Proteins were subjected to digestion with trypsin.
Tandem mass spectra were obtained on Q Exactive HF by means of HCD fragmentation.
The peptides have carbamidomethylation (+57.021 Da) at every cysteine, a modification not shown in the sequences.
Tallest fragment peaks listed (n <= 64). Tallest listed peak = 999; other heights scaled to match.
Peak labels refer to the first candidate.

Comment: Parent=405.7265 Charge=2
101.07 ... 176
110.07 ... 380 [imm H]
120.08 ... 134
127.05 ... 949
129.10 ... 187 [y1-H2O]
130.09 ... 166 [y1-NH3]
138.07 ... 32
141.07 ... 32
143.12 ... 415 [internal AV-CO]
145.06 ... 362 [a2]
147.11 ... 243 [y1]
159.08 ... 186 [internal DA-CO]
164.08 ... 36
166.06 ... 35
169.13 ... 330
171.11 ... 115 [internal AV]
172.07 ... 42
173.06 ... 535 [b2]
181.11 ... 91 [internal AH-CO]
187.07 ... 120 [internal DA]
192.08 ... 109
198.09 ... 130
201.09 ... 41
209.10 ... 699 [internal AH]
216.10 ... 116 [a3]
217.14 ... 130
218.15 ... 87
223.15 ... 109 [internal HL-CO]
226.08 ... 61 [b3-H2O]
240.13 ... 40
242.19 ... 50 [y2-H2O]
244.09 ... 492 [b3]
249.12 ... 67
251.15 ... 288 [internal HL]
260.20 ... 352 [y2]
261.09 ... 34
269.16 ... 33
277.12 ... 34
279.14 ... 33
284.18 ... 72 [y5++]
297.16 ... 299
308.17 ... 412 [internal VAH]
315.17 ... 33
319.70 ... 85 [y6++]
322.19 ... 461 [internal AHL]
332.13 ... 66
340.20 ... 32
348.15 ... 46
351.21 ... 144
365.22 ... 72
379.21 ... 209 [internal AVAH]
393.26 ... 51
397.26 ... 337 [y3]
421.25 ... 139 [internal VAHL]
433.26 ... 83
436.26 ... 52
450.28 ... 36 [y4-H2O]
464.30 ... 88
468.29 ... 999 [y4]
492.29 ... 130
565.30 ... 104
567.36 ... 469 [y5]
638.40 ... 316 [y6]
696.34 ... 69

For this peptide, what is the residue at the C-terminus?
Lysine, written K.

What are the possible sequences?
GDAVAHLK, confident, 99%

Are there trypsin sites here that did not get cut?
Missed sites: 0.

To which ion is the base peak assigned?
The ion observed at m/z 468.29 is y4. It represents the last 4 residues (AHLK), charge 1+.